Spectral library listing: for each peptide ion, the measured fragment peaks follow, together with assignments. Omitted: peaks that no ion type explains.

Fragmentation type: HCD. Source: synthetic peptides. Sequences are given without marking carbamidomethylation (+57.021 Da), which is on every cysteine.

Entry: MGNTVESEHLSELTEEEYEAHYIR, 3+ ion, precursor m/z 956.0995
104.053 384 immonium M
110.072 296 immonium H
136.075 201 immonium Y
175.119 398 y_1
189.069 174 b_2
216.097 153 internal NT
231.096 161 internal TE
259.092 152 internal EE
273.119 146 internal GNT
288.203 257 y_2
294.666 141 y_4^2+
303.112 407 b_3
354.139 139 internal SEH
360.140 181 internal TEE
386.149 381 b_4-18
404.157 213 b_4
451.267 557 y_3
467.224 152 internal SEHL
476.237 284 y_7^2+
485.214 216 b_5-18
588.325 648 y_4
596.270 343 y_9-18^2+
605.284 162 y_9^2+
648.779 135 b_12-18^2+
657.787 157 b_12^2+
659.363 997 y_5
788.406 871 y_6
941.443 169 y_15^2+
950.436 147 precursor-17^3+
951.471 999 y_7
985.399 171 b_9
1009.976 436 y_16^2+
1080.508 710 y_8
1109.511 139 y_18-17^2+
1118.013 262 y_18^2+
1173.539 273 y_19-18^2+
1174.018 411 y_19-17^2+
1182.544 496 y_19^2+
1185.515 142 b_11
1209.555 714 y_9
1232.064 288 y_20^2+
1282.583 134 y_21^2+
1314.567 221 b_12
1338.611 500 y_10
1439.646 544 y_11
1552.729 255 y_12
1768.806 326 y_14
1769.811 404 y_14 isotope
Confidence: almost certain, 99%

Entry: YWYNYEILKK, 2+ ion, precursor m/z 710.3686
129.102 232 y_1-18
130.086 59 y_1-17
136.076 770 immonium Y
147.113 106 y_1
159.092 220 immonium W
242.185 88 internal LK
243.133 24 internal EI
250.120 31 internal YN-28
257.197 40 y_2-18
275.207 200 y_2
278.113 163 internal YN
293.111 55 internal YE
322.155 999 a_2
350.150 659 b_2
356.218 21 internal EIL
388.292 190 y_3
406.197 83 internal YEI
407.154 125 internal NYE
441.175 75 internal YNY
464.193 31 internal WYN
501.375 131 y_4
513.213 33 b_3
519.281 26 internal YEIL
520.239 133 internal NYEI
535.800 42 y_8^2+
570.220 182 internal YNYE
612.413 21 y_5-18
620.327 69 y_9-17^2+
627.258 26 b_4
628.835 92 y_9^2+
630.418 105 y_5
793.480 149 y_6
890.501 54 y_7-17
907.525 349 y_7
1052.585 29 y_8-18
1053.565 80 y_8-17
1070.587 929 y_8
1256.667 87 y_9
Confidence: almost certain, 99%